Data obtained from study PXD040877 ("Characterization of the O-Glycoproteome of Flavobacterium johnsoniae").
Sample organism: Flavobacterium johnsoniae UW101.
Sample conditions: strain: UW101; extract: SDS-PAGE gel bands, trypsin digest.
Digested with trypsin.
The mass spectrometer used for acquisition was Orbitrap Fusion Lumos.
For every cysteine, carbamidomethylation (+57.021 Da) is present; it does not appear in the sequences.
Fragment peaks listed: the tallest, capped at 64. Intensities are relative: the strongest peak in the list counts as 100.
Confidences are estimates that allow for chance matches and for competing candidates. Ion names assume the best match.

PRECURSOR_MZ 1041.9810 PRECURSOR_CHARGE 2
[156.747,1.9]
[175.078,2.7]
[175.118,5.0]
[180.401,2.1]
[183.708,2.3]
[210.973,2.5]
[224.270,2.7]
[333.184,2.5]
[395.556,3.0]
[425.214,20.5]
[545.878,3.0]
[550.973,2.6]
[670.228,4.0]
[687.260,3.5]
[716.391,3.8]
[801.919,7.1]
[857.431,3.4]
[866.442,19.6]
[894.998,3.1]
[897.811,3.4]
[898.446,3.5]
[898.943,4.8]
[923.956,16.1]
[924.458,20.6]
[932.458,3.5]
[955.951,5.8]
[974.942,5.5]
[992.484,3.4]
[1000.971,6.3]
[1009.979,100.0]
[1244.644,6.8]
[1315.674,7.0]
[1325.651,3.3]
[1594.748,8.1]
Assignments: y1+ = 175.118; y3+ = 425.214; b7-NH3+ = 670.228; b7+ = 687.260; y7+ = 866.442; y16++ = 898.446; y16++ M+1 = 898.943; y17-CH4SO++ = 923.956; y17-CH4SO++ M+1 = 924.458; y17++ = 955.951; precursor-CH4SO++ = 1009.979; y11+ = 1325.651; b16-CH4SO+ = 1594.748
Likeliest peptide: GDDEGNVAAQLM(+15.99)GIRDYSR 90%
Mods: oxidation on M12
Molecular formula: C84H135N27O33S
Monoisotopic mass: 2081.9436 Da
Mass error: +1.8 ppm
Intensity explained: 73%
Cleavages seen: 7 of 18
Source protein: RagB/SusD domain protein (Fjoh_1561, A5FJL9)
Protein positions: 295-313
Neutral mass: 2081.947 Da